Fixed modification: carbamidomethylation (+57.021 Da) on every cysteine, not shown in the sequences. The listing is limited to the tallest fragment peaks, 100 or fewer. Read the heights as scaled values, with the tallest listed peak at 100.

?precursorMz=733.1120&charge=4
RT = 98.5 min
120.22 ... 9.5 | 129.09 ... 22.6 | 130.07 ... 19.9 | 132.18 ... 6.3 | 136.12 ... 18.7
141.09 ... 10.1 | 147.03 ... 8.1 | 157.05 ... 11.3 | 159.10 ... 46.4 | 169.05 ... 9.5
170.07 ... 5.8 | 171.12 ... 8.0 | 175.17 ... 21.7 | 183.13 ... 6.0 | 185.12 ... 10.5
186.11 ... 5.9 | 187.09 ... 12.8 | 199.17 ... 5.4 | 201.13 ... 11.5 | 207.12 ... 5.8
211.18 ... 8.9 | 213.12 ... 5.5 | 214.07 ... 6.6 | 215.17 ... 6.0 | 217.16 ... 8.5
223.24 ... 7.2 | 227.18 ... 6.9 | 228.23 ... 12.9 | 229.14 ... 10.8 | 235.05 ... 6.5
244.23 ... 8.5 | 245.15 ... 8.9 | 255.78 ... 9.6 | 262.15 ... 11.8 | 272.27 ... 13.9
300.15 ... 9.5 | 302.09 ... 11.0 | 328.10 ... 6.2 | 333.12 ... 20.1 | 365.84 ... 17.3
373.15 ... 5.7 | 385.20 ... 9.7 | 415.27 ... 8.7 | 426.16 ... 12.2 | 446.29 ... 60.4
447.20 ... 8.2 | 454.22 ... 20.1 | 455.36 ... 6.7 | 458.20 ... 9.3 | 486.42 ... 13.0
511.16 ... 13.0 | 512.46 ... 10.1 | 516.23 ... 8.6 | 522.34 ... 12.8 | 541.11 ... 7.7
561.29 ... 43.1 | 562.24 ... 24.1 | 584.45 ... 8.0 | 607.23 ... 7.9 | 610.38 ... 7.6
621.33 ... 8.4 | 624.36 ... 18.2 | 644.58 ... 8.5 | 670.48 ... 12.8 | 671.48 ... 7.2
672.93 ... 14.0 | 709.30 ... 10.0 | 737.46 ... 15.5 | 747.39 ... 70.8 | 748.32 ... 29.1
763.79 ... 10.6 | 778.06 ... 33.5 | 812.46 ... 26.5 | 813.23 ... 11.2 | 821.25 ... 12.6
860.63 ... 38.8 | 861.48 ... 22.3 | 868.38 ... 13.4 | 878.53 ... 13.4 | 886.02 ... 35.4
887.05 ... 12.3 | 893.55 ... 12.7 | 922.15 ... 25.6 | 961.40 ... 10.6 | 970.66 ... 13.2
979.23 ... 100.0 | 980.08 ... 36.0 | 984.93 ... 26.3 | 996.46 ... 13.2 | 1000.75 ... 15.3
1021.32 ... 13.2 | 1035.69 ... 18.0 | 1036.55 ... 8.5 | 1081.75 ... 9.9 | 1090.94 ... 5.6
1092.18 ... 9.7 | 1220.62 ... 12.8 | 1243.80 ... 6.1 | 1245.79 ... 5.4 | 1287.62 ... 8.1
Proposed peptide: GGSDHGLIMQGPHGPISEADILWDLASR
Certainty: 99%
Error: +0.0 ppm | Explained intensity: 47% | Cleavages seen: 18 of 27 | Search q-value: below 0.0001 | Neutral mass: 2928.419 Da
Fragment matches: imm. W = 159.10; y1 = 175.17; y2-NH3 = 245.15; y2 = 262.15; y3 = 333.12; y4 = 446.29; y4 isotope = 447.20; b5 = 454.22; b5 isotope = 455.36; b6 = 511.16; y5 = 561.29; b7 = 624.36; b13^2 = 644.58; b14^2 = 672.93; b8 = 737.46; y6 = 747.39; y6 isotope = 748.32; b16^2 = 778.06; y7 = 860.63; y7 isotope = 861.48; b9 = 868.38; b18^2 = 886.02; b20^2 = 979.23; b10 = 996.46; b21^2 = 1035.69; b22^2 = 1092.18; b13 = 1287.62

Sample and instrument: This sample is of Mycolicibacterium smegmatis origin. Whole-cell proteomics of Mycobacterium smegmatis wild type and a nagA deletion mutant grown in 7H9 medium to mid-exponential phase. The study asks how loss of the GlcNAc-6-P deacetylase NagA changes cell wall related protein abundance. Experimental condition: material: whole cells; medium: Middlebrook 7H9; time: mid-exponential phase (OD600 0.8); genotype: wild type. Protease: trypsin. Instrument: Orbitrap Fusion. Fragment m/z values are accurate only to about 0.5.